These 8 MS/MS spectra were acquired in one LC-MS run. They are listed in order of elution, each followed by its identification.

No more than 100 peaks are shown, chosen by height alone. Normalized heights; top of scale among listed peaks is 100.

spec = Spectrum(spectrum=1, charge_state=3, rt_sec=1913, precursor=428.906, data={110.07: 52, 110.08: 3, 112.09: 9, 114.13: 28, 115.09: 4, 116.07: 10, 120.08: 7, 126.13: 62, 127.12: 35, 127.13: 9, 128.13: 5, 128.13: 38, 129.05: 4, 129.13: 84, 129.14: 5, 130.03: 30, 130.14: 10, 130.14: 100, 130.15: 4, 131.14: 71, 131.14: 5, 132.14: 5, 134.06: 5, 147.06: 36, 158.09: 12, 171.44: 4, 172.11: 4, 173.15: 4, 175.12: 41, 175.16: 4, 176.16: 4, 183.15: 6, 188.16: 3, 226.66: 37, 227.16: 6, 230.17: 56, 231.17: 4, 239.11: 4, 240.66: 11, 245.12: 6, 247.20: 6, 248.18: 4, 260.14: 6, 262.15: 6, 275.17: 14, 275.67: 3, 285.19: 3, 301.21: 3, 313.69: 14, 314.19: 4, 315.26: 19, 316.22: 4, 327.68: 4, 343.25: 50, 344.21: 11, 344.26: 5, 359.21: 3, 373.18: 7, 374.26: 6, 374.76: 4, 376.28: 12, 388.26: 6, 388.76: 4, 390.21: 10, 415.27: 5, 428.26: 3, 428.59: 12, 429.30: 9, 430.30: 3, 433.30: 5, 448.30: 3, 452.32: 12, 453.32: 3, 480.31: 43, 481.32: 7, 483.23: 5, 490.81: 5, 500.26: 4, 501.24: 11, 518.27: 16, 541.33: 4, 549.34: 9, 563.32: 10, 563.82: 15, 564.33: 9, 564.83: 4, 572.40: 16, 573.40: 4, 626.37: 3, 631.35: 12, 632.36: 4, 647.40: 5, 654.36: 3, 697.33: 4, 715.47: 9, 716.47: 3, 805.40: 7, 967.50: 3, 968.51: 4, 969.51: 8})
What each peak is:
reporter ion: 130.14
reporter ion: 129.13
reporter ion: 131.14
reporter ion: 126.13
tag ion: 230.17
imm. H: 110.07
b1: 343.25
b2: 480.31
y1: 175.12
reporter ion: 128.13
reporter ion: 127.12
a1: 315.26
y4: 518.27
a2: 452.32
y5: 631.35
y1-17: 158.09
b2^2+: 240.66
y4-17: 501.24
reporter ion: 130.14
y3: 390.21
reporter ion: 127.13
imm. R-17: 112.09
y3-17: 373.18
b2 iso1: 481.32
y6: 805.40
y2: 262.15
y2-17: 245.12
reporter ion: 129.14
b1 iso1: 344.26
reporter ion iso1: 132.14
reporter ion: 131.14
reporter ion: 128.13
reporter ion: 130.15
y4-18: 500.26
b3^2+: 327.68
y5 iso1: 632.36
tag ion iso1: 231.17
a3: 626.37
b3: 654.36
a2 iso1: 453.32
Proposed peptide: [+229.1629]-LHC[+71.0371]LQQSR (prob. 90%)
Organism: Homo sapiens

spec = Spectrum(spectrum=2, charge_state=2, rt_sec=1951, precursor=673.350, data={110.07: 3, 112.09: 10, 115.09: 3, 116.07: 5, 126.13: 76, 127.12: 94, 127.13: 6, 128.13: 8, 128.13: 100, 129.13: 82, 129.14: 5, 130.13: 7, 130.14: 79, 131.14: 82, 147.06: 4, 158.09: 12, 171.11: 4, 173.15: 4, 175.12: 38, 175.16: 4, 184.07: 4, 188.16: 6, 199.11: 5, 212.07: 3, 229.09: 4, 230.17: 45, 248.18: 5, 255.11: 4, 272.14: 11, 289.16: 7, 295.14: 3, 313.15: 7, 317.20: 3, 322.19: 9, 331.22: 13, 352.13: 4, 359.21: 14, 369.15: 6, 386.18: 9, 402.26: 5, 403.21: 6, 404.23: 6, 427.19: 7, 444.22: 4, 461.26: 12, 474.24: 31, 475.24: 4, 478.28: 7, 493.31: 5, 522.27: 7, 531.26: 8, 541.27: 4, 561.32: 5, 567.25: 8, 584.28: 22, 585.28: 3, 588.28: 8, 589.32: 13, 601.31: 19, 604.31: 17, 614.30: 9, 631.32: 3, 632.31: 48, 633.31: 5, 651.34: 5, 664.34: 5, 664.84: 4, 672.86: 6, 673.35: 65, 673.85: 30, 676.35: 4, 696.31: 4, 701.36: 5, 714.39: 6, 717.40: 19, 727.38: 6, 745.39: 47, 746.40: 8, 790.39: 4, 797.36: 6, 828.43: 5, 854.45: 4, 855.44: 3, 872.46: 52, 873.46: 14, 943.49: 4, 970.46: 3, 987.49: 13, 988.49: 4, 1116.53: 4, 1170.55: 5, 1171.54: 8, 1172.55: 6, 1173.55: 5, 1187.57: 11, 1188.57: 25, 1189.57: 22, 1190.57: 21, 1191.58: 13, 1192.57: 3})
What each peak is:
reporter ion: 128.13
reporter ion: 127.12
reporter ion: 131.14
reporter ion: 129.13
reporter ion: 130.14
reporter ion: 126.13
parent^2+: 673.35
y8: 872.46
b4: 632.31
b5: 745.39
tag ion: 230.17
y1: 175.12
b2: 474.24
parent^2+ iso1: 673.85
y5-17: 584.28
a5: 717.40
y5: 601.31
a4: 604.31
b1: 359.21
y8 iso1: 873.46
a1: 331.22
y9: 987.49
y1-17: 158.09
y2-17: 272.14
imm. R-17: 112.09
b4-18: 614.30
y3-17: 386.18
reporter ion: 128.13
b3: 531.26
b5 iso1: 746.40
reporter ion: 130.13
internal PTN: 313.15
internal PTNN: 427.19
y2: 289.16
reporter ion: 127.13
y6: 714.39
b5-18: 727.38
y3: 403.21
b4 iso1: 633.31
internal PT: 199.11
reporter ion: 129.14
parent-18^2+: 664.34
internal PT-28: 171.11
y9 iso1: 988.49
b7: 943.49
y8-18: 854.45
b2 iso1: 475.24
internal NN: 229.09
y5-17 iso1: 585.28
internal PTN-18: 295.14
y8-17: 855.44
y9-17: 970.46
Proposed peptide: [TMT6plex]-EDGTLPTNNR (prob. 99%)
Chemical formula: C52[13C]4H93N16[15N]O21; Organism: Homo sapiens; Residues whose order the peaks leave open: P6-T7

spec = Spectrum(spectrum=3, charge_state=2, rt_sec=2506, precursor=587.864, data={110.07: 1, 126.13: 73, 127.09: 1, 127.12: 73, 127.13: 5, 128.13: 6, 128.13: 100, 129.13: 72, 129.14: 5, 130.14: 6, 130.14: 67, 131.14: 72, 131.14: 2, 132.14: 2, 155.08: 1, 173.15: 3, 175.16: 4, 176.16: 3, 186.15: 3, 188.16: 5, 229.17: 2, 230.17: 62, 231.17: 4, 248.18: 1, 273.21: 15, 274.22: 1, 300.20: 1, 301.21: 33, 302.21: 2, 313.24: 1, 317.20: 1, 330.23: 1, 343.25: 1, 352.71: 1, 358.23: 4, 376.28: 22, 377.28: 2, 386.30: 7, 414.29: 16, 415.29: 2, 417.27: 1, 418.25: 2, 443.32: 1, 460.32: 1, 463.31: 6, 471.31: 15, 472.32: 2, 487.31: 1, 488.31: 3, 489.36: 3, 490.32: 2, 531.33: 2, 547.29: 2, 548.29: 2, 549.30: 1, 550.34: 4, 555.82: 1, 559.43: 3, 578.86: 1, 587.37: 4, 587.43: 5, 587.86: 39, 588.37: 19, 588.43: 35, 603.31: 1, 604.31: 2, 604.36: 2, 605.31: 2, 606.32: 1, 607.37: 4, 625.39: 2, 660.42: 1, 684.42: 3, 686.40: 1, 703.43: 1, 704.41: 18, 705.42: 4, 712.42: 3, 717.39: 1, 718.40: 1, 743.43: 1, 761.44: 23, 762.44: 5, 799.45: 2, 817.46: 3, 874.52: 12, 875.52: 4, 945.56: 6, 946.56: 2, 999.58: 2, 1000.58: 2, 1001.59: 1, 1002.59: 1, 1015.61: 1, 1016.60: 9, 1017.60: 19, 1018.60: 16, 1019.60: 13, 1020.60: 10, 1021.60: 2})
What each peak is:
reporter ion: 128.13
reporter ion: 127.12
reporter ion: 126.13
reporter ion: 131.14
reporter ion: 129.13
reporter ion: 130.14
tag ion: 230.17
parent^2+: 587.86
b1: 301.21
y6: 761.44
y1: 376.28
parent^2+ iso1: 588.37
y5: 704.41
b2: 414.29
b3: 471.31
a1: 273.21
y7: 874.52
a2: 386.30
y2: 463.31
reporter ion: 128.13
reporter ion: 130.14
y6 iso1: 762.44
reporter ion: 129.14
reporter ion: 127.13
y3: 550.34
y4: 607.37
y5 iso1: 705.42
y7 iso1: 875.52
tag ion iso1: 231.17
b6: 712.42
a6: 684.42
b1 iso1: 302.21
reporter ion: 131.14
b5: 625.39
b2 iso1: 415.29
b3 iso1: 472.32
reporter ion iso1: 132.14
b7: 799.45
y1 iso1: 377.28
a3: 443.32
y6-18: 743.43
parent-18^2+: 578.86
internal GP: 155.08
internal GP-28: 127.09
y5^2+: 352.71
y5-18: 686.40
a1 iso1: 274.22
Proposed peptide: [TMT6plex]-ALGPGSSK[TMT6plex] (prob. 99%)
Chemical formula: C46[13C]8H93N11[15N]2O15; Organism: Homo sapiens; Residues whose order the peaks leave open: none

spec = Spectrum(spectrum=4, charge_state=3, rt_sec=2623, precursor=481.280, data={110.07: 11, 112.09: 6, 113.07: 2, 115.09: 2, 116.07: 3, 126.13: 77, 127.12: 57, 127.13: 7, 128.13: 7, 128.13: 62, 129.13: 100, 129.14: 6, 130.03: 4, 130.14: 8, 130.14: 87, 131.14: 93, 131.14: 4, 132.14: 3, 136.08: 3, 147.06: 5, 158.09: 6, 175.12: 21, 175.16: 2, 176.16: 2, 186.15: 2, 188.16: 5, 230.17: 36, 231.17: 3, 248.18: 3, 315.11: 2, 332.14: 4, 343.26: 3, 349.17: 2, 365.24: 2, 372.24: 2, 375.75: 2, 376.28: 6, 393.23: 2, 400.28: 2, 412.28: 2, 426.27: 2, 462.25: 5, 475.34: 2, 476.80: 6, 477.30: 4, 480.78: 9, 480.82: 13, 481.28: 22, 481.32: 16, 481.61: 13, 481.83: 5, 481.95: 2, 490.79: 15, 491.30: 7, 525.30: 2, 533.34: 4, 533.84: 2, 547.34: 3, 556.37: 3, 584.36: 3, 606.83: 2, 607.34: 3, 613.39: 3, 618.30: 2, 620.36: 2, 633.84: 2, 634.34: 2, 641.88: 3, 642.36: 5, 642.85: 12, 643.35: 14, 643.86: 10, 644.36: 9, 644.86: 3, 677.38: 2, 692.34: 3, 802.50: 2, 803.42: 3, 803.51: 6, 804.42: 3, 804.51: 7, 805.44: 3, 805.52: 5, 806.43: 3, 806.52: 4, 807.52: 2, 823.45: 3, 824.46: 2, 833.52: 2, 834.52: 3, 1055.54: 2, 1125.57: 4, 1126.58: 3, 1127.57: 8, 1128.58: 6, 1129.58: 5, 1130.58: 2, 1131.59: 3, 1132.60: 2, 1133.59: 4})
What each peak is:
reporter ion: 129.13
reporter ion: 131.14
reporter ion: 130.14
reporter ion: 126.13
reporter ion: 128.13
reporter ion: 127.12
tag ion: 230.17
parent^3+: 481.28
y1: 175.12
b4^2+: 490.79
parent^3+ iso1: 481.61
reporter ion: 130.14
b4^2+ iso1: 491.30
reporter ion: 127.13
reporter ion: 128.13
y1-17: 158.09
reporter ion: 129.14
imm. R-17: 112.09
y3: 462.25
y2-17: 332.14
reporter ion: 131.14
tag ion iso1: 231.17
imm. Y: 136.08
y5: 692.34
reporter ion iso1: 132.14
b5^2+: 547.34
b3-17: 834.52
b1: 393.23
y2: 349.17
y6^2+: 525.30
b3^2+: 426.27
b2^2+: 375.75
a1: 365.24
parent^3+ iso2: 481.95
Proposed peptide: [+229.1629]-YK[+229.1629]TELC[+71.0371]R (prob. 90%)

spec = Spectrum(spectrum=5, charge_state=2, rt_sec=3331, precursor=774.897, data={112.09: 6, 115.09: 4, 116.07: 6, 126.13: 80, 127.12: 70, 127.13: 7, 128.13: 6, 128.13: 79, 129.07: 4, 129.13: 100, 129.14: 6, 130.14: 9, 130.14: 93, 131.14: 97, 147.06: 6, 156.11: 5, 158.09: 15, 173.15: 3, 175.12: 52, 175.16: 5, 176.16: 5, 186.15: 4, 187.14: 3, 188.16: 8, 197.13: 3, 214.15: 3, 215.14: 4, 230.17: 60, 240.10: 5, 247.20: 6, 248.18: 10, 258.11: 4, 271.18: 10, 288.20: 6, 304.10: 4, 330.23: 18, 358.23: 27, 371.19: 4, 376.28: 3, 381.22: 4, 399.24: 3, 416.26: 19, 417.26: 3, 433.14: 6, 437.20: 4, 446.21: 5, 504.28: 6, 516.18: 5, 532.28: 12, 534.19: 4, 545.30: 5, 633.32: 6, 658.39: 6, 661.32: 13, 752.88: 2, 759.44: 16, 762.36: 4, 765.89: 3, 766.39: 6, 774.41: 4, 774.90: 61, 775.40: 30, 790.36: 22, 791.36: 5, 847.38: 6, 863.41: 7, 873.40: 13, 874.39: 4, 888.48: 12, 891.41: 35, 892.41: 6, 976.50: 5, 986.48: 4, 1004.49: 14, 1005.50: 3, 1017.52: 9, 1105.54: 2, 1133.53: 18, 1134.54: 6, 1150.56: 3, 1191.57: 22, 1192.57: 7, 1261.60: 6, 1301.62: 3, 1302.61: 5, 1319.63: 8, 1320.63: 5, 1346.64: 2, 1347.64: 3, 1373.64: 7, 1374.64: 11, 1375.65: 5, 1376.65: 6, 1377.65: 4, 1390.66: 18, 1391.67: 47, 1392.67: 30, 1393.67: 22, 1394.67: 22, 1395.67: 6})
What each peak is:
reporter ion: 129.13
reporter ion: 131.14
reporter ion: 130.14
reporter ion: 126.13
reporter ion: 128.13
reporter ion: 127.12
parent^2+: 774.90
tag ion: 230.17
y1: 175.12
b5: 891.41
parent^2+ iso1: 775.40
b1: 358.23
y9: 1191.57
b4: 790.36
y3: 416.26
a1: 330.23
b7: 1133.53
y6: 759.44
y1-17: 158.09
b6: 1004.49
b3: 661.32
b5-18: 873.40
b2: 532.28
y7: 888.48
y2-17: 271.18
reporter ion: 130.14
y8: 1017.52
a5: 863.41
reporter ion: 127.13
y9 iso1: 1192.57
y2: 288.20
reporter ion: 128.13
b7 iso1: 1134.54
imm. R-17: 112.09
a2: 504.28
b8: 1261.60
b5 iso1: 892.41
y5: 658.39
a3: 633.32
internal C[+71.0371]EE: 433.14
parent-17^2+: 766.39
reporter ion: 129.14
b4 iso1: 791.36
internal EQ-18: 240.10
y4: 545.30
a6: 976.50
a4: 762.36
internal C[+71.0371]E: 304.10
b6-18: 986.48
internal C[+71.0371]EET: 534.19
internal TI: 215.14
internal EQ: 258.11
internal IEQ: 371.19
y3-17: 399.24
b6 iso1: 1005.50
parent-18^2+: 765.89
y3 iso1: 417.26
internal TI-28: 187.14
internal TI-18: 197.13
a7: 1105.54
Proposed peptide: [+229.1629]-QC[+71.0371]EETIEQLR (prob. 90%)
Organism: Homo sapiens

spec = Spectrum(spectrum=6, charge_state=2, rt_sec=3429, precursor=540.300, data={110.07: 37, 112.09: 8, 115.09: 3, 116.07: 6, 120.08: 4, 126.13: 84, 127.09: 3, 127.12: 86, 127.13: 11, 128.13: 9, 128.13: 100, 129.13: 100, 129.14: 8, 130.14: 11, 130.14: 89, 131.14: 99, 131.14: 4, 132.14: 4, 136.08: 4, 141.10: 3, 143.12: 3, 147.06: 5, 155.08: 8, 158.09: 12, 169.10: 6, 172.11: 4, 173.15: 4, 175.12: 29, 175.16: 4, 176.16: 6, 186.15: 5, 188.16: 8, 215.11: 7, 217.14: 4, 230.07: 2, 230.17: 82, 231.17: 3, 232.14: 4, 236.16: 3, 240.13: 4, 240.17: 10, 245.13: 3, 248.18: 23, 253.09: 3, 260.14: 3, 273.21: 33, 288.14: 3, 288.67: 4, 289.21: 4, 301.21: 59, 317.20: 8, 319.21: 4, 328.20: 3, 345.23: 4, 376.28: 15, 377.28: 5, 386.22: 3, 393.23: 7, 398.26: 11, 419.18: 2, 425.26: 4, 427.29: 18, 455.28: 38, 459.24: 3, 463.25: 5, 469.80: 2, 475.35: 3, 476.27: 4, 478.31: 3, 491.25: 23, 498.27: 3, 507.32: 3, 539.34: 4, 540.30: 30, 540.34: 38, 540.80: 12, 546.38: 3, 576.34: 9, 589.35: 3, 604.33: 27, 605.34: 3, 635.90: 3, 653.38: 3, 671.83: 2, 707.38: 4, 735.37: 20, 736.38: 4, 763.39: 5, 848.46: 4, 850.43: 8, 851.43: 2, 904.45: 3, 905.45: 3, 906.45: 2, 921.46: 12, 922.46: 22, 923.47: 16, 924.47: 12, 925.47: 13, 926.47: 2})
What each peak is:
reporter ion: 129.13
reporter ion: 128.13
reporter ion: 131.14
reporter ion: 130.14
reporter ion: 127.12
reporter ion: 126.13
tag ion: 230.17
parent^2+: 540.30
y1: 175.12
b3: 604.33
b2: 491.25
b4: 735.37
y1-17: 158.09
parent^2+ iso1: 540.80
reporter ion: 130.14
reporter ion: 127.13
a3: 576.34
reporter ion: 128.13
reporter ion: 129.14
imm. R-17: 112.09
b1: 317.20
y2-17: 215.11
y6: 763.39
a2: 463.25
y3: 345.23
y4: 476.27
a4: 707.38
b4 iso1: 736.38
y2: 232.14
reporter ion: 131.14
b5: 848.46
reporter ion iso1: 132.14
a1: 289.21
y5: 589.35
y4-17: 459.24
y3-17: 328.20
tag ion iso1: 231.17
b3 iso1: 605.34
internal C[+71.0371]IM: 419.18
Proposed peptide: [+229.1629]-SC[+71.0371]IMLGR (prob. 90%)
Organism: Homo sapiens

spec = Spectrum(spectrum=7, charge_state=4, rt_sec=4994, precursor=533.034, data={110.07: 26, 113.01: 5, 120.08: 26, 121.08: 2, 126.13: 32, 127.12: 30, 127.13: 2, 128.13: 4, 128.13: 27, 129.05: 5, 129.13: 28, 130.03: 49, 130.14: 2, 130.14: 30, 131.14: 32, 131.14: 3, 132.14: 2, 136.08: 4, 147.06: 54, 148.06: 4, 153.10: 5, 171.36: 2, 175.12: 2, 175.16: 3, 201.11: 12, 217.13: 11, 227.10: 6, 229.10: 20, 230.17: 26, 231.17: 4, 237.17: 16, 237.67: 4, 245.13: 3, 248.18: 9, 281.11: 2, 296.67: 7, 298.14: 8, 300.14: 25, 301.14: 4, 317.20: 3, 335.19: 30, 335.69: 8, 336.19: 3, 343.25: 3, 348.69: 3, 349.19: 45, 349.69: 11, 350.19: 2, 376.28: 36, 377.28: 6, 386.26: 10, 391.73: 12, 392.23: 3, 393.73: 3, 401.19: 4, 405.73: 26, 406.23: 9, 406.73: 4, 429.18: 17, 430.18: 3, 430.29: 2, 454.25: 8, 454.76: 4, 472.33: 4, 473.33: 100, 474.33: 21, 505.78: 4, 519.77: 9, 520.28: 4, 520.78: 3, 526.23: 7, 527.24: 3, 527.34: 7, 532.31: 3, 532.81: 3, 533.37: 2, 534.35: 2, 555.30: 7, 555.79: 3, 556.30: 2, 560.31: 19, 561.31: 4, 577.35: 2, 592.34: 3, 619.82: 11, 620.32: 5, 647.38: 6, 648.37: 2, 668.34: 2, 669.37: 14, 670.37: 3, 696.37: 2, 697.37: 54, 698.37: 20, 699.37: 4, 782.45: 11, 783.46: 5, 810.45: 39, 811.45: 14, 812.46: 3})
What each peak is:
y2: 473.33
b4: 697.37
b4^2+: 349.19
b5: 810.45
y1: 376.28
reporter ion: 126.13
reporter ion: 131.14
reporter ion: 127.12
reporter ion: 130.14
reporter ion: 129.13
reporter ion: 128.13
tag ion: 230.17
imm. F: 120.08
imm. H: 110.07
b5^2+: 405.73
internal PMA: 300.14
y2 iso1: 474.33
internal PM: 229.10
b4 iso1: 698.37
b3: 560.31
internal PMAE: 429.18
y2^2+: 237.17
a4: 669.37
b5 iso1: 811.45
internal PM-28: 201.11
internal PF-28: 217.13
b4^2+ iso1: 349.69
a5: 782.45
b9^2+: 619.82
b2: 386.26
b7^2+: 519.77
b5^2+ iso1: 406.23
b6^2+: 454.25
internal AEP: 298.14
internal PMAEP: 526.23
b8^2+: 555.30
internal EP: 227.10
y1 iso1: 377.28
y3: 647.38
a5 iso1: 783.46
b9^2+ iso1: 620.32
b3 iso1: 561.31
internal PMA iso1: 301.14
b6^2+ iso1: 454.76
y2^2+ iso1: 237.67
b4 iso2: 699.37
tag ion iso1: 231.17
b5^2+ iso2: 406.73
reporter ion: 128.13
b7^2+ iso1: 520.28
internal PF: 245.13
a4 iso1: 670.37
internal PMAE iso1: 430.18
reporter ion: 131.14
b8^2+ iso1: 555.79
b7^2+ iso2: 520.78
internal PMAEP iso1: 527.24
b5 iso2: 812.46
reporter ion: 127.13
b8^2+ iso2: 556.30
b10^2+: 668.34
b4^2+ iso2: 350.19
imm. F iso1: 121.08
reporter ion iso1: 132.14
reporter ion: 130.14
Proposed peptide: [+229.1629]-GVC[+71.0371]HIPMAEPFC[+71.0371]PK[+229.1629] (prob. 90%)
Organism: Homo sapiens

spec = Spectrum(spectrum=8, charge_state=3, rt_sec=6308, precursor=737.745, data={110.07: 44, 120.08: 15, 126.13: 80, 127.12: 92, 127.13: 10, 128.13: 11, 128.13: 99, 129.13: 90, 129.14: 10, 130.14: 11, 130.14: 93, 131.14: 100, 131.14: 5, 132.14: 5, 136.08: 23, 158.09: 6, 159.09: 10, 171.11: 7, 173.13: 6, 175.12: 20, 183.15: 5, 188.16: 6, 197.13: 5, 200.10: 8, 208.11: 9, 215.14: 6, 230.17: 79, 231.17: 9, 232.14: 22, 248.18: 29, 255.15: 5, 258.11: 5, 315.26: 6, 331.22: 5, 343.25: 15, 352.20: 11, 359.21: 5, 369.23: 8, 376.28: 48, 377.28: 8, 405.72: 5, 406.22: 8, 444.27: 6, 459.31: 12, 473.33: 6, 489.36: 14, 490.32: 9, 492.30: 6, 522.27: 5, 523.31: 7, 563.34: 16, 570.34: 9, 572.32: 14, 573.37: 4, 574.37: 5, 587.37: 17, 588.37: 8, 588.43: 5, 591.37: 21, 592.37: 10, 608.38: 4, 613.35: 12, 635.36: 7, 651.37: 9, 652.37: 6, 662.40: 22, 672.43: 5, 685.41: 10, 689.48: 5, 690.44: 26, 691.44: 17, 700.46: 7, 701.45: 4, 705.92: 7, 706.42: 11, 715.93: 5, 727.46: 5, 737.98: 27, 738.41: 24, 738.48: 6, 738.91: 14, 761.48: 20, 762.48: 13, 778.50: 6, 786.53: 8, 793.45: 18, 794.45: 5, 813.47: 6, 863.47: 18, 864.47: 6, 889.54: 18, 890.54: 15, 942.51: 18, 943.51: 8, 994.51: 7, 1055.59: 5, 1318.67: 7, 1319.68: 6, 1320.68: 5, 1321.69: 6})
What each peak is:
reporter ion: 131.14
reporter ion: 128.13
reporter ion: 130.14
reporter ion: 127.12
reporter ion: 129.13
reporter ion: 126.13
tag ion: 230.17
y1: 376.28
b4: 690.44
b3: 591.37
b5: 761.48
b6: 889.54
y3-64: 587.37
b4 iso1: 691.44
imm. F: 120.08
b6 iso1: 890.54
b1: 343.25
b5 iso1: 762.48
y2-64: 459.31
reporter ion: 128.13
reporter ion: 130.14
b3 iso1: 592.37
reporter ion: 129.14
reporter ion: 127.13
b2: 490.32
y3: 651.37
tag ion iso1: 231.17
y1 iso1: 377.28
y3-64 iso1: 588.37
y2: 523.31
y4-64: 700.46
y3 iso1: 652.37
a1: 315.26
reporter ion: 131.14
reporter ion iso1: 132.14
b4-18: 672.43
Proposed peptide: [TMT6plex]-IFTVAQLEDNSIQM[Oxidation]K[TMT6plex] (prob. 99%)
Chemical formula: C92[13C]8H165N21[15N]2O30S; Organism: Homo sapiens; Residues whose order the peaks leave open: L7-I12
Another precursor seems to contribute: [TMT6plex]-VDQIQEIVTGNPTVIK[TMT6plex]/3 at m/z 738.10, with b2 444.27, y2 489.36, b3 572.32, y3 588.43, b4 685.41, y4 689.48, y5 786.53, b5 813.47, b6 942.51, b7 1055.59

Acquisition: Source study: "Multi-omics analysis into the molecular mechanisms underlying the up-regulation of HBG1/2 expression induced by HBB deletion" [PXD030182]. Sample source (organism): Homo sapiens. Sample conditions: strain: HUDEP2; material: cells; mixed conditions: wild type and HBB knockout. The digest was prepared with trypsin. Precursors were fragmented using HCD; instrument: LTQ Orbitrap.